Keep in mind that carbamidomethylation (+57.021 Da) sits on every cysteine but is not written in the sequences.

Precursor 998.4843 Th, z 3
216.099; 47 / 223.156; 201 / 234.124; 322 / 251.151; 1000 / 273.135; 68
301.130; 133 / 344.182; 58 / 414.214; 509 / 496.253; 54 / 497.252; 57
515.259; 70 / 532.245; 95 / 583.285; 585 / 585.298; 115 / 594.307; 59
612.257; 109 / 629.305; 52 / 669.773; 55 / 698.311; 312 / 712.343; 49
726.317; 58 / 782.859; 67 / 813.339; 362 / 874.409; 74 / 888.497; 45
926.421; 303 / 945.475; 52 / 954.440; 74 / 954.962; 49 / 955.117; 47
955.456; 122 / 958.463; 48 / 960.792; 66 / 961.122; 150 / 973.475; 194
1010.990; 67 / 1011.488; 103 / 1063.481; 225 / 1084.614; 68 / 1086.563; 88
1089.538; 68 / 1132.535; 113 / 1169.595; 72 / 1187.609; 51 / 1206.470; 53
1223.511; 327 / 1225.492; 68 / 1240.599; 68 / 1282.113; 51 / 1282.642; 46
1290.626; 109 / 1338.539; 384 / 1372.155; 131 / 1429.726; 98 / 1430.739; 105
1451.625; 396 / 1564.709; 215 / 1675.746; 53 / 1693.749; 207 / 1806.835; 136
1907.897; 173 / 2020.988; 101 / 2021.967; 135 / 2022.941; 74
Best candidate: IHYTNTSGVLTLEILDCHIDDSGTYR
ID confidence: firm, 99%
Modifications: only the fixed ones
Molecular formula: C129H201N35O45S
Calculated mass: 2992.4237 Da
Precursor error: +2.5 ppm
Bonds covered: 20 of 25
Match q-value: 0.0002
Peaks accounted for: int TN at 216.099; a2 at 223.156; b2 at 251.151; int HY-CO at 273.135; int HY at 301.130; int TLE at 344.182; b3 at 414.214; y4 at 496.253; b4-H2O at 497.252; b4 at 515.259; y9(2+) at 532.245; y5 at 583.285; b11-H2O(2+) at 585.298; b11(2+) at 594.307; y10(2+) at 612.257; b5 at 629.305; y11(2+) at 669.773; y6 at 698.311; b6-H2O at 712.343; y12(2+) at 726.317; y13(2+) at 782.859; y7 at 813.339; b8 at 874.409; y8 at 926.421; a9 at 945.475; y16(2+) at 954.440; y25(3+) at 960.792; y25(3+)+i at 961.122; b9 at 973.475; y17(2+) at 1010.990; y17(2+)+i at 1011.488; y9 at 1063.481; b10 at 1086.563; b11-H2O at 1169.595; b11 at 1187.609; y10 at 1223.511; b22-H2O(2+) at 1240.599; y23-NH3(2+) at 1282.113; y23(2+) at 1290.626; y11 at 1338.539; y24(2+) at 1372.155; b13 at 1429.726; b13+i at 1430.739; y12 at 1451.625; y13 at 1564.709; y14-H2O at 1675.746; y14 at 1693.749; y15 at 1806.835; y16 at 1907.897

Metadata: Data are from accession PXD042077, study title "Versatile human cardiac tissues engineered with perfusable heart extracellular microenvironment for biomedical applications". Species sampled: Sus scrofa domesticus. Cleavage enzyme: trypsin. For these measurements the instrument was Q Exactive HF and fragmentation was done by HCD.